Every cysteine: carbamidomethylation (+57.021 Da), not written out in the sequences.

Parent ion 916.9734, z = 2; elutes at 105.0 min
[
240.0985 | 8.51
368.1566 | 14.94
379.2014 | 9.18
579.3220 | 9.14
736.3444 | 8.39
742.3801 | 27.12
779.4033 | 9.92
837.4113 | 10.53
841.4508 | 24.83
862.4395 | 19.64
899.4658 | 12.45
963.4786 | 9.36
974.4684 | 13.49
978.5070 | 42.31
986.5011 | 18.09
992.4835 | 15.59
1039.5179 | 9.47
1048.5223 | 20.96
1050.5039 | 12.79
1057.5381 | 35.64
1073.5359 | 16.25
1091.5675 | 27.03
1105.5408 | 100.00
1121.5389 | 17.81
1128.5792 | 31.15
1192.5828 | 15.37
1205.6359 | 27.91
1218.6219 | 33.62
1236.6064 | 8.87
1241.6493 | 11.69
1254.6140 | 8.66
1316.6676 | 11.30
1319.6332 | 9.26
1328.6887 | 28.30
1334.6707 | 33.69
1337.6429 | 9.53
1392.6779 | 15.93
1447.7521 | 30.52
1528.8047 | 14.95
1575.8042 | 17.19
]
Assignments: b(2)-H2O+ = 240.0985, b(3)-H2O+ = 368.1566, y(3)+ = 379.2014, y(5)+ = 579.3220, y(6)+ = 742.3801, y(13)-H2O++ = 779.4033, b(7)-H2O+ = 837.4113, y(7)+ = 841.4508, b(8)-H2O+ = 974.4684, y(8)+ = 978.5070, b(8)+ = 992.4835, b(9)-H2O+ = 1073.5359, y(10)+ = 1205.6359, b(10)-H2O+ = 1236.6064, b(10)+ = 1254.6140, y(11)-H2O+ = 1316.6676, y(11)+ = 1334.6707, b(11)-H2O+ = 1337.6429, y(12)+ = 1447.7521, y(13)+ = 1575.8042
Match: EQQLENLHVYTVTMK
How sure: 90%
Monoisotopic mass: 1831.9138 Da
Precursor error: +10.0 ppm
Bond coverage: 9 of 14
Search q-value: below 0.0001
Protein: SAG-related sequence protein SRS48K (TGVEG_441960, V4YIR2)
Position in protein: 123-137
Taxon: Toxoplasma gondii
Stretches of unproven order: E1-Q2, N6-L7, T11-V12, T13-K15

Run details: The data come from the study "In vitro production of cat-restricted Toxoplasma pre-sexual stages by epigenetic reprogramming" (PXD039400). Species listed for the study: Homo sapiens and Toxoplasma gondii RH. Conditions of this sample: strain: RH AP2XII-1 mAID / AP2XI-2 mAID; material: infected human foreskin fibroblast cells; genotype: AP2XII-1 and AP2XI-2 conditional double knockdown (auxin-inducible degron); treatment: indole-3-acetic acid (AP2 depletion); time: 48 h; medium: DMEM with 10% fetal bovine serum. Enzymatic digestion was performed using trypsin. Measurements were performed with Q Exactive HF as the instrument.